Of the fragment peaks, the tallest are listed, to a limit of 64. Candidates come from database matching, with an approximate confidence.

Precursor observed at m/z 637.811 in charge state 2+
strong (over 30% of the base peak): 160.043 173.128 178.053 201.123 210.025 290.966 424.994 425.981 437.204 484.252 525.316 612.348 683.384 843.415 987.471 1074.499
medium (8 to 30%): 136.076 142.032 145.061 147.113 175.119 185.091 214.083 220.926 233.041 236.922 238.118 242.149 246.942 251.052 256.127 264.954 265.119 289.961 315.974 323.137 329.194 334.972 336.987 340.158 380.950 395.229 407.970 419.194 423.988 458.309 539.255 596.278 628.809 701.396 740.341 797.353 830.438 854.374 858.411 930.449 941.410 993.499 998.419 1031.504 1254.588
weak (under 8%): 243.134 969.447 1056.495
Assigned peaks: y1 +R 175.119; y3 +GP 329.194; y5 +PV 525.316; y6 +S 612.348; y7 +A 683.384; y8 +C(cam) 843.415; y9 +S 930.449; y10 +G 987.471; y11 +S 1074.499; b2 +SL 201.123; y11-H2O 1056.495; a2 173.128; precursor-H2O^2 628.809; int ASP-H2O 238.118; int ASP 256.127
Putative peptide: SLSGSC(cam)ASPVGPR (99%)
Modified residues: carbamidomethylation on C6; Molecular formula: C51H87N17O19S; Calculated mass: 1273.6085 Da; Bonds covered: 9 of 12; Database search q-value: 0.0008; From protein: ribonuclease III (Dicer1, F8VQ54); Protein's organism: Mus musculus; Stretches of unproven order: S1-L2, P9-V10, G11-P12

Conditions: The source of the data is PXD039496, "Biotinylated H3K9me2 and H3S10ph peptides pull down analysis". The sample derives from Mus musculus. Recorded for this sample: strain: EGFP-SSC cell line; material: spermatogonial stem cell lysate; treatment: H3S10ph peptide bait; time: 48 h differentiation co-culture; extract: biotin-streptavidin peptide pull-down, on-bead digest. Enzyme used for proteolysis: trypsin. The instrument was Orbitrap Fusion Lumos. Note that fragments of known charge are reported as if singly charged.